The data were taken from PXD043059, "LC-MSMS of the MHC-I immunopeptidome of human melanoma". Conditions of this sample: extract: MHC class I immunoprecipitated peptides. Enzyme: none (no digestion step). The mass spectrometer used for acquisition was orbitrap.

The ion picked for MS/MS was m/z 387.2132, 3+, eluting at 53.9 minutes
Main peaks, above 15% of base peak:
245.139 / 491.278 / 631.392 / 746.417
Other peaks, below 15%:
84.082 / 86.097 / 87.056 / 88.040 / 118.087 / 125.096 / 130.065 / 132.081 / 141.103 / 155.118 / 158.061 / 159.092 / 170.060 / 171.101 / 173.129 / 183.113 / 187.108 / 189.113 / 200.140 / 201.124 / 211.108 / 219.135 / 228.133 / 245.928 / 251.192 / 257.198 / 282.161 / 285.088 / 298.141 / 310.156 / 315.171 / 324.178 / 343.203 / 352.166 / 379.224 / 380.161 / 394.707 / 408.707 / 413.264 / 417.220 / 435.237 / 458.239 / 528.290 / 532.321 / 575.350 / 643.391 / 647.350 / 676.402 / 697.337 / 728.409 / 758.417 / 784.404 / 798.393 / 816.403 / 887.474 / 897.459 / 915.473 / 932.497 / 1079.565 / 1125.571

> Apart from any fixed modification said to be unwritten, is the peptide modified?
No modification to report.

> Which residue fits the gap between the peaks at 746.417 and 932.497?
The step is 186.080; tryptophan (W) has residue mass 186.079 and matches it.

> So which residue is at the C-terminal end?
That is valine (V).

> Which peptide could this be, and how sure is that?
NLWDGARKTV (confidence 0.99)

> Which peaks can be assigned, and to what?
m/z 84.082: imm. K-NH3
m/z 86.097: imm. L/I
m/z 87.056: a1
m/z 88.040: imm. D
m/z 118.087: y1
m/z 159.092: imm. W
m/z 200.140: a2
m/z 201.124: y2-H2O
m/z 211.108: b2-NH3
m/z 219.135: y2
m/z 228.133: b2
m/z 413.264: internal GARK
m/z 458.239: y8-NH3²⁺
m/z 631.392: y6
m/z 728.409: y7-H2O
m/z 746.417: y7
m/z 915.473: y8-NH3
m/z 932.497: y8

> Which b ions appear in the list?
b2.

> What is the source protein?
DGAT1/2-independent enzyme synthesizing storage lipids (TMEM68, Q96MH6), residues 87 to 96.

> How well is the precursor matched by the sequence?
Compared with the calculated m/z (387.2121), the error amounts to +2.8 ppm.